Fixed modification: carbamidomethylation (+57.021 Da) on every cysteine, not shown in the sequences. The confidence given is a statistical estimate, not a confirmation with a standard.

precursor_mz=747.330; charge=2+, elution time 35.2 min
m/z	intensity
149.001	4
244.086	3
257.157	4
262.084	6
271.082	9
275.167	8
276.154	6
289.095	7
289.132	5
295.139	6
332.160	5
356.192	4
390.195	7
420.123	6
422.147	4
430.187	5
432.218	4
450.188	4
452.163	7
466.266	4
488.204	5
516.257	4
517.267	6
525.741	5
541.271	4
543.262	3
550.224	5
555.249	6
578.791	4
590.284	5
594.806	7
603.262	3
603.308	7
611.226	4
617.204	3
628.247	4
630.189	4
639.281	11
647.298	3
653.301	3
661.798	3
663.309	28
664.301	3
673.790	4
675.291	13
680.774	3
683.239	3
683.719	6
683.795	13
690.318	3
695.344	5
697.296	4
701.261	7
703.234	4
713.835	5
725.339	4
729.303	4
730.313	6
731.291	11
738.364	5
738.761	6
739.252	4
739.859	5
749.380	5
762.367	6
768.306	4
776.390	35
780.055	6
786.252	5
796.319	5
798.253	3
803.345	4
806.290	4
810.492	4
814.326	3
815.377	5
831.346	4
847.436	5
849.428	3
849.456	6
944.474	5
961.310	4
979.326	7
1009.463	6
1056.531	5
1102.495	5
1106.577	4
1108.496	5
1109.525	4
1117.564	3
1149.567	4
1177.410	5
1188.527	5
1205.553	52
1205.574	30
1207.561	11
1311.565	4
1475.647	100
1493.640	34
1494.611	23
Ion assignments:
  275.167 y2
  390.195 y3
  550.224 y4
  663.309 y5
  776.390 y6
  847.436 y7
  1108.496 y9
  1205.574 y10
  289.095 b2
  831.346 b7
  257.157 y2-H2O
  1188.527 y10-NH3
  271.082 b2-H2O
  630.189 b5-NH3
  814.326 b7-NH3
  803.345 a7
  1493.640 prec
Sequence: QCPTCALLCDQK
How sure: 99%
Modifications: only the fixed ones
Molecular formula: C59H100N18O21S3
Calculated monoisotopic mass: 1492.6473 Da
Intensity explained: 25%

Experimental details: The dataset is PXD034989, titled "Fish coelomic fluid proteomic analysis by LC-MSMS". Peptides were produced with trypsin as the protease. Mass spectrometer used: timsTOF Pro.